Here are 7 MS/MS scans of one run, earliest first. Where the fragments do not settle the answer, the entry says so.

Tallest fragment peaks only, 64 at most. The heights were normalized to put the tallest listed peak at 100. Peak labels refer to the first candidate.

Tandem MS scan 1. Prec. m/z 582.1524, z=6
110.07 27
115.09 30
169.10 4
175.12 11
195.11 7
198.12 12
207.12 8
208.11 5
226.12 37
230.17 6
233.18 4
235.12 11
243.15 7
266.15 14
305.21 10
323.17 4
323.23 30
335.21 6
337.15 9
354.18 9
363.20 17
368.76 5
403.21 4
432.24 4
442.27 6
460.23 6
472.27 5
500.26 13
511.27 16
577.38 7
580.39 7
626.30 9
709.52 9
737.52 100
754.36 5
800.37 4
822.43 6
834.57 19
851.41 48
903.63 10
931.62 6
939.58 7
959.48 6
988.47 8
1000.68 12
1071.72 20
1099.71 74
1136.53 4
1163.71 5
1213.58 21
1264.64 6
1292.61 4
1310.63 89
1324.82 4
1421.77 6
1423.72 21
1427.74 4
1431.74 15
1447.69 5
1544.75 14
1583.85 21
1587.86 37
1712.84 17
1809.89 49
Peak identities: {"175.12": "y1 +R", "511.27": "y4 +QAH", "626.30": "y5 +N[Deamidated]", "754.36": "y6 +Q", "851.41": "y7 +P", "988.47": "y8 +H", "1213.58": "y10 +PQ", "1310.63": "y11 +P", "1447.69": "y12 +H", "1544.75": "y13 +P", "1712.84": "y15 +PA", "1809.89": "y16 +P", "737.52": "b1 +[TMTpro]-K[TMTpro]", "834.57": "b2 +P", "931.62": "b3 +P", "1099.71": "b5 +PA", "1324.82": "b7 +PQ", "709.52": "a1", "903.63": "a3", "1071.72": "a5", "169.10": "int(PA)", "195.11": "int(PP)", "198.12": "int(PQ-28)", "207.12": "int(PH-28)", "226.12": "int(PQ)", "235.12": "int(PH)", "266.15": "int(PPA)", "323.17": "int(PQP)", "354.18": "int(PQQ)", "363.20": "int(PPPA)", "403.21": "int(PAPH)", "460.23": "int(HPPQ)", "500.26": "int(PPAPH)", "110.07": "imm H", "305.21": "cleaved tag"}
Peptide: [TMTpro]-K[TMTpro]PPPAPQQPQPPAPHPPQHPQN[Deamidated]QAHR as its M+1 isotope
Reliability: 0.25
Also possible: another sequence or form [0.75]

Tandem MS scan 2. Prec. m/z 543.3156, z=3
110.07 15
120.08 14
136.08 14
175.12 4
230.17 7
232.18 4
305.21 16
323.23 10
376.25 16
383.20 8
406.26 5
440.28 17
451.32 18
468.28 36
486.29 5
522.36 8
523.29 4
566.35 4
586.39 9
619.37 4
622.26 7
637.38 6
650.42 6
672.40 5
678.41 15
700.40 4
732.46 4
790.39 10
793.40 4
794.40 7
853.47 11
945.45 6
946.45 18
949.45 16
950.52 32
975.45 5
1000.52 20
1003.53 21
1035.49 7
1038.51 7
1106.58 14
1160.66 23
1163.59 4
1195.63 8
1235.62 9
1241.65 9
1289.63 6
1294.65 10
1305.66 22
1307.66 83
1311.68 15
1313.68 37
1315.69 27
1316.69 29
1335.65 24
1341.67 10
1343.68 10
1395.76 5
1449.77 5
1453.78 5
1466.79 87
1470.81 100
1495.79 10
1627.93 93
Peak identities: {"451.32": "y1 +K[TMTpro]", "522.36": "y2 +A", "853.47": "y5 +PPD[Cation:Na]", "950.52": "y6 +P", "1160.66": "y8 +PI", "468.28": "b1 +[TMTpro]-Y", "678.41": "b3 +PI", "1106.58": "b7", "440.28": "a1", "650.42": "a3", "1627.93": "precursor", "136.08": "imm Y", "305.21": "cleaved tag"}
Peptide: [TMTpro]-YPIPPPDAK[TMTpro] with a sodium ion in place of a proton (+21.982 Da) (unlocalised)
Reliability: 0.90
Also possible: none

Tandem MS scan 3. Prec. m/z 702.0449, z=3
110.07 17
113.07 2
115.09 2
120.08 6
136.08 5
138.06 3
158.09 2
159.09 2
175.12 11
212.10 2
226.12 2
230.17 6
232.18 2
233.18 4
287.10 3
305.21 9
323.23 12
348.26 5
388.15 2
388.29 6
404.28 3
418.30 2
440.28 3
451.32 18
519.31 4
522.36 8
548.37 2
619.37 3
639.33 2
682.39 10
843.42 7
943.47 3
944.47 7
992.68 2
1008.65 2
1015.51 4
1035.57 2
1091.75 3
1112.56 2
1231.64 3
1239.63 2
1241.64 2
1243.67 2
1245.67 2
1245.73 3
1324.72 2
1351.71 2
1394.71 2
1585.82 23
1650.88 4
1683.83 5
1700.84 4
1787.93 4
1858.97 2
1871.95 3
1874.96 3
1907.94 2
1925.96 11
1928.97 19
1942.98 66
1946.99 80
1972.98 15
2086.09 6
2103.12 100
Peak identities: no ion series assigned
Peptide: no confident match

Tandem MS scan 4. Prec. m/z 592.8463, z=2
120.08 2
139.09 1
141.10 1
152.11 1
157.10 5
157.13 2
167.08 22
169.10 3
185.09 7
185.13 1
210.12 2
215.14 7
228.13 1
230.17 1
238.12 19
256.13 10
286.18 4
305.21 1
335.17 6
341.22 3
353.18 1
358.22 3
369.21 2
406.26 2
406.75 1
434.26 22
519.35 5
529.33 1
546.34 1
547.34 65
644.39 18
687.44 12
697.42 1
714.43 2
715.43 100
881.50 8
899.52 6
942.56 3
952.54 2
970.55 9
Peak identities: no ion series assigned
Peptide: unknown

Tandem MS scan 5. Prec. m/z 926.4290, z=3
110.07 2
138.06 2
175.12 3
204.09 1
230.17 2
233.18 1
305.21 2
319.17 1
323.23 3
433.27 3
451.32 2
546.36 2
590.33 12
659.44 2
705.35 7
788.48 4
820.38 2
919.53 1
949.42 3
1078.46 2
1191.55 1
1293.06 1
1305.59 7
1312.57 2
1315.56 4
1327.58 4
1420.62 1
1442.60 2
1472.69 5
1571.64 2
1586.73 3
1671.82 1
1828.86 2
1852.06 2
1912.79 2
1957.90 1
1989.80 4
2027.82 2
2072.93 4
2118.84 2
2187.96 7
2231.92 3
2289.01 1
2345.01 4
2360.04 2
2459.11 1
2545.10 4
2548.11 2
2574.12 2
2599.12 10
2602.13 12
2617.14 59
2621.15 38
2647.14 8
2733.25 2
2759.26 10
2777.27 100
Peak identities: {"175.12": "y1 +R", "319.17": "y3 +SG", "590.33": "y6 +TAV", "705.35": "y7 +D", "820.38": "y8 +D", "949.42": "y9 +E", "1078.46": "y10 +E", "1191.55": "y11 +L", "1305.59": "y12 +N", "1420.62": "y13 +D", "1571.64": "y14 +E[Cation:Na]", "1989.80": "y18", "2118.84": "y19 +E", "2231.92": "y20 +L", "2345.01": "y21 +I", "433.27": "b1 +[TMTpro]-Q", "546.36": "b2 +I", "659.44": "b3 +L", "788.48": "b4 +E", "919.53": "b5 +M", "1472.69": "b10", "1586.73": "b11 +N", "1828.86": "b13 +LE", "1957.90": "b14 +E", "2072.93": "b15 +D", "2187.96": "b16 +D", "2289.01": "b17 +T", "2360.04": "b18 +A", "2459.11": "b19 +V", "2777.27": "precursor", "305.21": "cleaved tag"}
Peptide: [TMTpro]-QILEMSAEEDNLEEDDTAVSGR, carrying a sodium ion in place of a proton (+21.982 Da) at an undetermined site
Reliability: 0.90
Also possible: none

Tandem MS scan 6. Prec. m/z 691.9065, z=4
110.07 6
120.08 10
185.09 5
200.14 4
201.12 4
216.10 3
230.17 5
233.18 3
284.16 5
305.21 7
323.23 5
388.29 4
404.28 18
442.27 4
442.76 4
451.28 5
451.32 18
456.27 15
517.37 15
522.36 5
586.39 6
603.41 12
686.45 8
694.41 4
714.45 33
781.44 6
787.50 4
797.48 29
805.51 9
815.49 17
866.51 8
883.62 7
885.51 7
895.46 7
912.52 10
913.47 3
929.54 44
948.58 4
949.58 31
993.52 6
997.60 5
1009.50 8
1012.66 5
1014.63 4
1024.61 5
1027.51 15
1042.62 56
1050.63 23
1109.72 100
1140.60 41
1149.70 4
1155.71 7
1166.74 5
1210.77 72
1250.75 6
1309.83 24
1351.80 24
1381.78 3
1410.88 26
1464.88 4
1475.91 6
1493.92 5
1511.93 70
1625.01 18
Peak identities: {"451.32": "y1 +K[TMTpro]", "883.62": "y2 +K[TMTpro]", "1012.66": "y3 +E", "1109.72": "y4 +P", "1210.77": "y5 +T", "1309.83": "y6 +V", "1410.88": "y7 +T", "1511.93": "y8 +T", "1625.01": "y9 +I", "404.28": "b1 +[TMTpro]-V", "517.37": "b2 +I", "913.47": "b5 +S[Phospho]QT", "1027.51": "b6 +N", "1140.60": "b7 +L", "1493.92": "y8-18", "586.39": "b3-98", "714.45": "b4-98", "815.49": "b5-98", "895.46": "b5-18", "929.54": "b6-98", "1009.50": "b6-18", "1042.62": "b7-98", "1155.71": "b8-98", "201.12": "int(TV)", "216.10": "int(TN)", "305.21": "cleaved tag"}
Peptide: [TMTpro]-VIS[Phospho]QTNLITTVTPEK[TMTpro]K[TMTpro]
Reliability: 0.99
Also possible: none
Modified residues: a TMTpro tag on the N-terminus, phosphorylation on S3, a TMTpro tag on K15 and a TMTpro tag on K16
Bond coverage: 13 of 15

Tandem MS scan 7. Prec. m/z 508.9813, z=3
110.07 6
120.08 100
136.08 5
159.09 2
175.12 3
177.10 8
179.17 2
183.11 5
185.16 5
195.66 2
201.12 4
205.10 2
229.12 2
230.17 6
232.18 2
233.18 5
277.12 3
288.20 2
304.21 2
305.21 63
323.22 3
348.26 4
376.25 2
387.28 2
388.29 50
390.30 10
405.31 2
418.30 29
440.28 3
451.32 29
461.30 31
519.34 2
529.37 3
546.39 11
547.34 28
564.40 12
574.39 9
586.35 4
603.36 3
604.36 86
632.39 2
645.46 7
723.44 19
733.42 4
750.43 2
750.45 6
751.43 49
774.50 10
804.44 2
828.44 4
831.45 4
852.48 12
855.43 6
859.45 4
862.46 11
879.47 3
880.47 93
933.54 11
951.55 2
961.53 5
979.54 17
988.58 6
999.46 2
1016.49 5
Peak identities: no ion series assigned
Peptide: none found

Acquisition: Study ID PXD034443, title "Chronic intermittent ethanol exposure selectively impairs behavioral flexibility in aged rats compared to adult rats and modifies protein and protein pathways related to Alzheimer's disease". organism=Rattus norvegicus. Recorded for this sample: material: hippocampus; time: aged (70 weeks old at start); tmt mix: ethanol gavage and water gavage rats; fraction: 7. Protease for the digest: trypsin. Measured on Q Exactive HF.